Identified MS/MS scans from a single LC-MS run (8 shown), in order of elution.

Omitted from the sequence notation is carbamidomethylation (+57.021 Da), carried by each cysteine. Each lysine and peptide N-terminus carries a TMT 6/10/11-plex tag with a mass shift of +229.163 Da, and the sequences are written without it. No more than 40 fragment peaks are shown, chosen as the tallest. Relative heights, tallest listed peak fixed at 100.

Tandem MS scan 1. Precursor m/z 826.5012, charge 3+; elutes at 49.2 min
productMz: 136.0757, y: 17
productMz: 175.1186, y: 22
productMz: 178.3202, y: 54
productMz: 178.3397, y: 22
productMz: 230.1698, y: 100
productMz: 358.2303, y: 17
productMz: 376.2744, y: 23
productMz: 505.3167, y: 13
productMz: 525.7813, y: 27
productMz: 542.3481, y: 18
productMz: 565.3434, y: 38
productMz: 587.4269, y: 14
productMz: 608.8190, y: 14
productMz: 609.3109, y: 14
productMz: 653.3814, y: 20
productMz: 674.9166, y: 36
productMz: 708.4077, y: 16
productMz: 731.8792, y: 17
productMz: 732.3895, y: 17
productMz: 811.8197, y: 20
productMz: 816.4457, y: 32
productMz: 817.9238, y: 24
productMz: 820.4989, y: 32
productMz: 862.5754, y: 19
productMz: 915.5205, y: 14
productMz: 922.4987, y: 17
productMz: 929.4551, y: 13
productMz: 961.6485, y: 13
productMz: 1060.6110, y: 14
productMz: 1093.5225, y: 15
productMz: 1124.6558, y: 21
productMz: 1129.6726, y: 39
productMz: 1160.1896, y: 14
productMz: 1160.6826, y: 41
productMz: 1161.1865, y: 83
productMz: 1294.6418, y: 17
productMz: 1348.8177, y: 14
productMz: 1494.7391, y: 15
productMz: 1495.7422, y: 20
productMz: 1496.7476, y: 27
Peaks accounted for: 376.2744 -> y(1); 505.3167 -> y(2); 862.5754 -> y(3); 961.6485 -> y(4); 1348.8177 -> y(8); 674.9166 -> y(8)^2+; 587.4269 -> b(1); 1129.6726 -> b(5); 565.3434 -> b(5)^2+; 708.4077 -> b(8)^2+; 820.4989 -> prec-H2O^3+; 230.1698 -> cleaved tag
Peptide candidates: {"KQLWDTANTVKEK": "99%"}

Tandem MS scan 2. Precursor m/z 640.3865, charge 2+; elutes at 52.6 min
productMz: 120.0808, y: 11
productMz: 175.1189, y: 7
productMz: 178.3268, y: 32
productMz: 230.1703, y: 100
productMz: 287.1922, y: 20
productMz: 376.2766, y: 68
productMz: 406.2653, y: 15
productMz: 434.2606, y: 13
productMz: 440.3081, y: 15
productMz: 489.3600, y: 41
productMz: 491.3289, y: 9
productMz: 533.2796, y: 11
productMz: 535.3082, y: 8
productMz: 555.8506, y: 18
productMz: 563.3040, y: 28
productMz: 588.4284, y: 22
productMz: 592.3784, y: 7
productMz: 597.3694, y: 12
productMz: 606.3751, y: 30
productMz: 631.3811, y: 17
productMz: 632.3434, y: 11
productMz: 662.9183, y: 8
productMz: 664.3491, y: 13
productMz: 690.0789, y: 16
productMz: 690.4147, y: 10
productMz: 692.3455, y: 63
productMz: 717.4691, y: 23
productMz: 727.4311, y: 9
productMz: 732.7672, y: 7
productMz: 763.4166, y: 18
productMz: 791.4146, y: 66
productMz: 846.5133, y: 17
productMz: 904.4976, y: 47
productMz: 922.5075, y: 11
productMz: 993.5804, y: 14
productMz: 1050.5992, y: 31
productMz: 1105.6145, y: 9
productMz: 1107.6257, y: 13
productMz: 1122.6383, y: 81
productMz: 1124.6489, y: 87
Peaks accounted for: 376.2766 -> y(1); 489.3600 -> y(2); 588.4284 -> y(3); 717.4691 -> y(4); 846.5133 -> y(5); 993.5804 -> y(6); 287.1922 -> b(1); 434.2606 -> b(2); 563.3040 -> b(3); 692.3455 -> b(4); 791.4146 -> b(5); 904.4976 -> b(6); 406.2653 -> a(2); 535.3082 -> a(3); 664.3491 -> a(4); 763.4166 -> a(5); 631.3811 -> prec-H2O^2+; 120.0808 -> immonium F; 230.1703 -> cleaved tag
Peptide candidates: {"GFEEVIK": "99%"}

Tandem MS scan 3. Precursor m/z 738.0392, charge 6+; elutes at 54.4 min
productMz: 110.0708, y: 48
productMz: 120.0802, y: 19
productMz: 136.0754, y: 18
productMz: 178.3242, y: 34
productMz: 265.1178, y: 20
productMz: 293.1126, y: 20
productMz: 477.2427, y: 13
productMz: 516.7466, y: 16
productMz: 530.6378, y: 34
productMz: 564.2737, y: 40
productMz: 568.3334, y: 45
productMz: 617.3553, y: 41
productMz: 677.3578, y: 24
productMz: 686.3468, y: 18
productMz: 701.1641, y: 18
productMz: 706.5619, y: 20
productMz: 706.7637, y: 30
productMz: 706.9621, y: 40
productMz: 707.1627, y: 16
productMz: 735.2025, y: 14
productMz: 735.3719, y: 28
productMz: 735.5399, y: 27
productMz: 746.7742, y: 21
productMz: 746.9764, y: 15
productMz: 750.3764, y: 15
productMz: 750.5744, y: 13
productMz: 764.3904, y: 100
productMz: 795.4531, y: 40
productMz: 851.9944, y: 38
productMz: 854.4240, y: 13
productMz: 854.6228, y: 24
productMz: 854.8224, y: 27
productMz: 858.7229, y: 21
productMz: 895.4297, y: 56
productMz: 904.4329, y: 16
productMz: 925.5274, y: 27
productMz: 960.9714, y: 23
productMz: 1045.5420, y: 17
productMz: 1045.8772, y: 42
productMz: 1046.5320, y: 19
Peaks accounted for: 477.2427 -> y(5); 564.2737 -> y(6); 677.3578 -> y(7); 764.3904 -> y(8); 895.4297 -> y(9); 516.7466 -> y(10)^2+; 858.7229 -> y(23)^3+; 795.4531 -> b(7)^2+; 530.6378 -> b(7)^3+; 851.9944 -> b(8)^2+; 568.3334 -> b(8)^3+; 925.5274 -> b(9)^2+; 617.3553 -> b(9)^3+; 1045.5420 -> b(20)^3+; 735.2025 -> prec-NH3^6+; 110.0708 -> immonium H; 120.0802 -> immonium F; 735.3719 -> prec-NH3^6+ isotope; 735.5399 -> prec-NH3^6+ 2nd isotope; 1045.8772 -> b(20)^3+ isotope
Peptide candidates: {"KEKEEEELFPESERPEMLSEQEHMSISGSSAR": "90%"}

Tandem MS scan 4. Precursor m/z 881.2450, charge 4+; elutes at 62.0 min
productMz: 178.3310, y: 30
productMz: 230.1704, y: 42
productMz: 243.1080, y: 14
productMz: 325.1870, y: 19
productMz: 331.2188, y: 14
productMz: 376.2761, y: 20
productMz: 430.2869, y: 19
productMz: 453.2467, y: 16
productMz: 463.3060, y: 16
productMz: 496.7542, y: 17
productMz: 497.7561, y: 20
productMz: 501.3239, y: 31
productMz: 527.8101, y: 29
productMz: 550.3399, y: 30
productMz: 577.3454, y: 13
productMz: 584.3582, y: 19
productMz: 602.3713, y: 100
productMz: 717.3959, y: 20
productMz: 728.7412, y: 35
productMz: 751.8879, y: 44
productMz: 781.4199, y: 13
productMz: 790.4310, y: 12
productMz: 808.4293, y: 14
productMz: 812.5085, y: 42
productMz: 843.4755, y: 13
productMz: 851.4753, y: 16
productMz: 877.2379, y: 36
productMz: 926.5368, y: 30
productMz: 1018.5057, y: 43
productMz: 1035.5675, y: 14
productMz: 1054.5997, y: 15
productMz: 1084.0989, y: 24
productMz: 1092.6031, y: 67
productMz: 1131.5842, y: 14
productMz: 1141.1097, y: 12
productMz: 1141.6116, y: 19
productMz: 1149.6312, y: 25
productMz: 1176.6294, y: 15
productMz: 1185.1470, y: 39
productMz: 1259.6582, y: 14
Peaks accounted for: 376.2761 -> y(1); 1092.6031 -> y(18)^2+; 728.7412 -> y(18)^3+; 1149.6312 -> y(19)^2+; 1185.1470 -> y(20)^2+; 790.4310 -> y(20)^3+; 331.2188 -> b(1); 430.2869 -> b(2); 501.3239 -> b(3); 602.3713 -> b(4); 812.5085 -> b(6); 1035.5675 -> y(17)-NH3^2+; 1084.0989 -> y(18)-NH3^2+; 1141.1097 -> y(19)-NH3^2+; 1176.6294 -> y(20)-NH3^2+; 584.3582 -> b(4)-H2O; 243.1080 -> int. NQ; 325.1870 -> int. PLN; 453.2467 -> int. PLNQ; 230.1704 -> cleaved tag; 1141.6116 -> y(19)-NH3^2+ isotope
Peptide candidates: {"TVATPLNQVANPNSAIFGGARPREEVVQK": "90%"}

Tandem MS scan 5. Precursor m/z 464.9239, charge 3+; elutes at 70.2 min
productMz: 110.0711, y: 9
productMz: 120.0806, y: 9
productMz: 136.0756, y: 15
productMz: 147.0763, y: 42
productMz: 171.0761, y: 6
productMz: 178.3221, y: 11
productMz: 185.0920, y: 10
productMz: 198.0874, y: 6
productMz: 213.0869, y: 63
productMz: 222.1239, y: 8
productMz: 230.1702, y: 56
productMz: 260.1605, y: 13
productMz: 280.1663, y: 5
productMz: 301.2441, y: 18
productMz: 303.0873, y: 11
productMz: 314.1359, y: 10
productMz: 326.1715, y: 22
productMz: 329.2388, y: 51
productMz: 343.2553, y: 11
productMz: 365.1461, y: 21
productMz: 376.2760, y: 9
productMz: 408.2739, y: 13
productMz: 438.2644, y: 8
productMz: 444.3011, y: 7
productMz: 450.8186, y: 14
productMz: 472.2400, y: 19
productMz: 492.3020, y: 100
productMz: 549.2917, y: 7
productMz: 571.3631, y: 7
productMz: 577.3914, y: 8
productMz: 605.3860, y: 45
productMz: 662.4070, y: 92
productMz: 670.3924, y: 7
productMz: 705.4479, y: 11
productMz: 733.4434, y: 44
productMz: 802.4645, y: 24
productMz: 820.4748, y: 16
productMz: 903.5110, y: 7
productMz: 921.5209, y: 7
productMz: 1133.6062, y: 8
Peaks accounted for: 147.0763 -> y(1); 260.1605 -> y(2); 472.2400 -> y(4); 329.2388 -> b(1); 492.3020 -> b(2); 605.3860 -> b(3); 662.4070 -> b(4); 733.4434 -> b(5); 820.4748 -> b(6); 921.5209 -> b(7); 1133.6062 -> b(9); 802.4645 -> b(6)-H2O; 903.5110 -> b(7)-H2O; 301.2441 -> a(1); 577.3914 -> a(3); 705.4479 -> a(5); 185.0920 -> int. PD-CO; 213.0869 -> int. PD; 314.1359 -> int. TPD; 326.1715 -> int. PDL; 136.0756 -> immonium Y; 230.1702 -> cleaved tag
Peptide candidates: {"VYLGASTPDLQ": "99%"}

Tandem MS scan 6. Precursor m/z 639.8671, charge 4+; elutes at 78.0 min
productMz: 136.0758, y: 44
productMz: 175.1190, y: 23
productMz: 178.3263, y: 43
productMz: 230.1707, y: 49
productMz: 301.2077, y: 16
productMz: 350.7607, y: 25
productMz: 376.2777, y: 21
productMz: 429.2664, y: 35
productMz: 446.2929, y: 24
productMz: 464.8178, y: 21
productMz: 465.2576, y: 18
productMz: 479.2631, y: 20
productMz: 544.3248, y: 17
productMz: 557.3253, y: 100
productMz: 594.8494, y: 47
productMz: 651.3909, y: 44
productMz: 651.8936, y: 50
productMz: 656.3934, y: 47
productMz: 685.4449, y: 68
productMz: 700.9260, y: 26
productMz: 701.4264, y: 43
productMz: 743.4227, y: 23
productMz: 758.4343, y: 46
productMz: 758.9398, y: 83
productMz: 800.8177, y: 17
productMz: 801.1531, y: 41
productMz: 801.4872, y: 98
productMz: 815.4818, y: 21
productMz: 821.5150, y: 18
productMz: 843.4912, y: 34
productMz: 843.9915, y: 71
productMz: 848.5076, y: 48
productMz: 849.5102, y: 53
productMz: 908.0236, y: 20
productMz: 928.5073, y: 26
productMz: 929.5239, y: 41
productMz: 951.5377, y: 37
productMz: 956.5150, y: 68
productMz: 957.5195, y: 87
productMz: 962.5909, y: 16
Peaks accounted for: 175.1190 -> y(1); 544.3248 -> y(8)^2+; 594.8494 -> y(9)^2+; 651.3909 -> y(10)^2+; 700.9260 -> y(11)^2+; 758.4343 -> y(12)^2+; 843.4912 -> y(14)^2+; 301.2077 -> b(1); 429.2664 -> b(2); 557.3253 -> b(3); 656.3934 -> b(4); 743.4227 -> b(5); 928.5073 -> b(7); 230.1707 -> cleaved tag; 651.8936 -> y(10)^2+ isotope; 701.4264 -> y(11)^2+ isotope; 758.9398 -> y(12)^2+ isotope
Peptide candidates: {"AQQVSQGLDVLTAKVENAAR": "99%"}

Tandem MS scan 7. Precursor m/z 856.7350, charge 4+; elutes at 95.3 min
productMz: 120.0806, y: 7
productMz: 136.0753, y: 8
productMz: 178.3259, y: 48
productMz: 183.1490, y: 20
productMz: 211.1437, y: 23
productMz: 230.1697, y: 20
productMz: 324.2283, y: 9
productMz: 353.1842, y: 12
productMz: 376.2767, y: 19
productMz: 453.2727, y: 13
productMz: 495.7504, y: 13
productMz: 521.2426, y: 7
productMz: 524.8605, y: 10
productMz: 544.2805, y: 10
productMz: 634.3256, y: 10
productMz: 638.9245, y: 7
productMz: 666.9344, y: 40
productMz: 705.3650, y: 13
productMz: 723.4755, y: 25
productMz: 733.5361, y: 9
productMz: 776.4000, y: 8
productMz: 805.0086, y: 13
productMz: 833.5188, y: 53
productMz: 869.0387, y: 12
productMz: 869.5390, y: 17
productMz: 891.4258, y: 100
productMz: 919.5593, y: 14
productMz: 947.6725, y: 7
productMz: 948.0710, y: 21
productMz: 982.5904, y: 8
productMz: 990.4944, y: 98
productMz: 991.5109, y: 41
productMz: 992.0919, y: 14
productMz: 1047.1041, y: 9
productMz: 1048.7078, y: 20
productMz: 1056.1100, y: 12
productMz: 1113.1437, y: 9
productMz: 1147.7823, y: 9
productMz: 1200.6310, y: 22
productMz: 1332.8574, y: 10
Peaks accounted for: 376.2767 -> y(1); 733.5361 -> y(2); 947.6725 -> y(4); 1048.7078 -> y(5); 524.8605 -> y(5)^2+; 1147.7823 -> y(6); 1332.8574 -> y(8); 666.9344 -> y(8)^2+; 723.4755 -> y(9)^2+; 805.0086 -> y(10)^2+; 833.5188 -> y(11)^2+; 869.0387 -> y(12)^2+; 919.5593 -> y(13)^2+; 948.0710 -> y(14)^2+; 1056.1100 -> y(16)^2+; 521.2426 -> b(2); 634.3256 -> b(3); 705.3650 -> b(4); 776.4000 -> b(5); 891.4258 -> b(6); 990.4944 -> b(7); 1200.6310 -> b(9); 982.5904 -> y(15)-H2O^2+; 1047.1041 -> y(16)-H2O^2+; 183.1490 -> int. PL-CO; 211.1437 -> int. PL; 324.2283 -> int. PLI; 453.2727 -> int. PLIE; 136.0753 -> immonium Y; 230.1697 -> cleaved tag; 869.5390 -> y(12)^2+ isotope
Peptide candidates: {"MCLAADVPLIESGTAGYLGQVTTIKK": "99%"}

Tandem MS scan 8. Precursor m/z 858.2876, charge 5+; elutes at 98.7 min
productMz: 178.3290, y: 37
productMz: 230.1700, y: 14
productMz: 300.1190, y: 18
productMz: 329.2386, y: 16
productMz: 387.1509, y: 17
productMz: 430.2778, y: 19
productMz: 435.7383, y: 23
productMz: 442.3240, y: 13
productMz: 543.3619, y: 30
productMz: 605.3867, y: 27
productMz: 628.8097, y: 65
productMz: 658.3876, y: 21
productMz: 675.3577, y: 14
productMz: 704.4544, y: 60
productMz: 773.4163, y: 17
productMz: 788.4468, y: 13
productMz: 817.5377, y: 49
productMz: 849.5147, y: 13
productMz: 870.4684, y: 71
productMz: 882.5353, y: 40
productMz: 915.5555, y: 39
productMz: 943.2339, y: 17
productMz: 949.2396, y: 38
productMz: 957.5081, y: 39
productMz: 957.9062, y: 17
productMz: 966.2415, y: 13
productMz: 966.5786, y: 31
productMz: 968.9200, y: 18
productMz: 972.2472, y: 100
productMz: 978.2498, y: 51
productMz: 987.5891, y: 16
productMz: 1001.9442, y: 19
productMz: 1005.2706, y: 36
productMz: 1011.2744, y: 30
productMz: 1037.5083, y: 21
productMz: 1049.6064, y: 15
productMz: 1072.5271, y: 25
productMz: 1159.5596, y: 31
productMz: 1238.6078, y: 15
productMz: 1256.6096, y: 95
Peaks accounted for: 430.2778 -> y(4); 543.3619 -> y(5); 658.3876 -> y(6); 773.4163 -> y(7); 870.4684 -> y(8); 435.7383 -> y(8)^2+; 957.5081 -> y(9); 1072.5271 -> y(10); 1159.5596 -> y(11); 1256.6096 -> y(12); 628.8097 -> y(12)^2+; 329.2386 -> b(1); 442.3240 -> b(2); 605.3867 -> b(3); 704.4544 -> b(4); 817.5377 -> b(5); 987.5891 -> b(13)^2+; 849.5147 -> b(17)^3+; 882.5353 -> b(18)^3+; 915.5555 -> b(19)^3+; 949.2396 -> b(20)^3+; 978.2498 -> b(21)^3+; 1011.2744 -> b(22)^3+; 1238.6078 -> y(12)-H2O; 300.1190 -> int. PSD; 387.1509 -> int. PSDS; 230.1700 -> cleaved tag
Peptide candidates: {"VIYVLPMLTIKEDKGTGVVTSVPSDSPDDIAALR": "99%"}

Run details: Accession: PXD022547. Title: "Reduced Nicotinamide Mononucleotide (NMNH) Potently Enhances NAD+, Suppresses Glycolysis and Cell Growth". Organism(s): Homo sapiens. Protease: trypsin. How were the spectra acquired? On Orbitrap Fusion Lumos, using HCD.